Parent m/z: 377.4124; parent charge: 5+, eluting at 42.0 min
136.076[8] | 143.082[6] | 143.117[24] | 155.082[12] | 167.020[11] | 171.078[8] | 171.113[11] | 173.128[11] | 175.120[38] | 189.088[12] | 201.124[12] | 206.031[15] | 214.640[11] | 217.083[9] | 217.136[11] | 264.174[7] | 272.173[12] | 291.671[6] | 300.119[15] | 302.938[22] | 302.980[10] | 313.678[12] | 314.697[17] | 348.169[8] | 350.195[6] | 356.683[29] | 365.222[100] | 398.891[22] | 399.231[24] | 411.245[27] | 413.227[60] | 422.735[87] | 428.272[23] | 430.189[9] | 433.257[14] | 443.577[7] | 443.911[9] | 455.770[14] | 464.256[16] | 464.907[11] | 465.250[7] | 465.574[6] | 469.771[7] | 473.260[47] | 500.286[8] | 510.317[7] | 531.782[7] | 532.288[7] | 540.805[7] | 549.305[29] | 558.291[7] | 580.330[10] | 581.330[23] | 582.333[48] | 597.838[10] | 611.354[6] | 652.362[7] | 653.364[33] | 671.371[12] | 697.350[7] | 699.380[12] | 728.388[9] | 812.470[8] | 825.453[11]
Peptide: KGEKDIPGLTDTTVPRR
How sure: confident
Modifications: none
Chemical formula: C80H139N25O27
Error: -0.9 ppm
Intensity explained: 59%
Bond coverage: 10 of 16
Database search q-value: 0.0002
Protein match: Small ribosomal subunit protein eS6 (RPS6, P62753)
Residues: 116-132
Taxon: Homo sapiens
Annotation: 143.117 = GL-CO internal, 155.082 = PG internal, 171.113 = GL internal, 173.128 = TV-CO internal, 175.120 = y1, 189.088 = TD-CO internal, 201.124 = TV internal, 214.640 = y3 2+, 217.083 = TD internal, 264.174 = y4 2+, 314.697 = y5 2+, 365.222 = y6 2+, 411.245 = y3-NH3, 413.227 = b8 2+, 422.735 = y7 2+, 428.272 = y3, 464.256 = y8-H2O 2+, 469.771 = b9 2+, 473.260 = y8 2+, 510.317 = y4-NH3, 549.305 = y10-H2O 2+, 558.291 = b5, 597.838 = y11-H2O 2+, 653.364 = b6-H2O, 671.371 = b6, 728.388 = b14 2+, 825.453 = b8

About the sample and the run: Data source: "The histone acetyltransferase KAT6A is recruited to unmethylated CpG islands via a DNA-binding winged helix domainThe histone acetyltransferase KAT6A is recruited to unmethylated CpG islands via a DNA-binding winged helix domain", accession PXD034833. Origin (species): Homo sapiens. The sample: strain: HEK293; material: cells; extract: FLAG immunoprecipitation. Cleaved with trypsin. The spectra come from Q Exactive HF, and fragmentation was by HCD.